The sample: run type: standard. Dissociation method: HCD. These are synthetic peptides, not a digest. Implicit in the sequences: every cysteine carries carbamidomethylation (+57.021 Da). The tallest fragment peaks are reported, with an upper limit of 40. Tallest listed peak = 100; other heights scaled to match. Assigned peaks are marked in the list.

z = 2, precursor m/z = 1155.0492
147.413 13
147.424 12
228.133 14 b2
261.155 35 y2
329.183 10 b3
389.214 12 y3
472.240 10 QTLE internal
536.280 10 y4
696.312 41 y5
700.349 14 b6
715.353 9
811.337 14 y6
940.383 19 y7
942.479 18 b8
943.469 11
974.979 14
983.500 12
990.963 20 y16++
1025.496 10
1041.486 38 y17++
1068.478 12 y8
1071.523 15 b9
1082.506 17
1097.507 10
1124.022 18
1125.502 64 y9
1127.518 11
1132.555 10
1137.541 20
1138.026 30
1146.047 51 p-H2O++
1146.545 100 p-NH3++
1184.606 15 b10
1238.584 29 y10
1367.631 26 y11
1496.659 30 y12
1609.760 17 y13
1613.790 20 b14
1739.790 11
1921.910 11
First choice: VQTLEELEELGKEDCFQNK
Conf.: confident, 99%
Calculated mass: 2308.0893 Da
Precursor mass error: -2.4 ppm
Cleavages seen: 14 of 18
Measured neutral mass: 2308.084 Da
Residues the ladder does not order: V1-Q2, L4-E6, N18-K19